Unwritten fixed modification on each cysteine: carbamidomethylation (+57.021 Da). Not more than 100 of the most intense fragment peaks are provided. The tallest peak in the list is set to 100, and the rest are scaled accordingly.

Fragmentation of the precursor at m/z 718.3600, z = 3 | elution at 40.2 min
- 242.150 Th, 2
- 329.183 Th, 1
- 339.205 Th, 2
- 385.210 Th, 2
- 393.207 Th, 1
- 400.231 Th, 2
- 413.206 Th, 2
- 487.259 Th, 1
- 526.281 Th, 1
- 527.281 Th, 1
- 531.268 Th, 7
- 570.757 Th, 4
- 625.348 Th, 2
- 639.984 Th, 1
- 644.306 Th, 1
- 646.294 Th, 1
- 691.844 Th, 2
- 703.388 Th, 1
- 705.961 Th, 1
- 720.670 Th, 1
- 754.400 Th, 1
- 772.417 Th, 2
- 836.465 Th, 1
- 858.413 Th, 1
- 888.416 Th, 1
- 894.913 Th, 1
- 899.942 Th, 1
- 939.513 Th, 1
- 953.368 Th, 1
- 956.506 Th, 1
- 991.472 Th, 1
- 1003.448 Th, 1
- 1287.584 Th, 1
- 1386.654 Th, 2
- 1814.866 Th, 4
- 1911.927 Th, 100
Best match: LQPTDVIVFHDEIDMAPGR [99%]
Mods: none | Molecular formula: C95H149N25O30S | Calculated monoisotopic mass: 2152.0623 Da | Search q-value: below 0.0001 | Protein: Peptidyl-tRNA hydrolase (pth, B8GZU8) | Species: Caulobacter vibrioides | Precursor neutral mass: 2152.058 Da | Order taken from the database: L1-Q2, T4-I7, E12-I13, A16-R19
Explained peaks: 400.231 [y4] | 531.268 [y5] | 646.294 [y6] | 888.416 [y8] | 1003.448 [y9] | 570.757 [y10^2] | 1287.584 [y11] | 644.306 [y11^2] | 1386.654 [y12] | 1814.866 [y16] | 1911.927 [y17] | 242.150 [b2] | 339.205 [b3] | 754.400 [b13^2] | 413.206 [internal-PTDV]

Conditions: Sample organism: Caulobacter vibrioides NA1000. Experimental condition: strain: NA1000; material: whole cells. Digestion: trypsin. Acquisition was done on timsTOF Pro.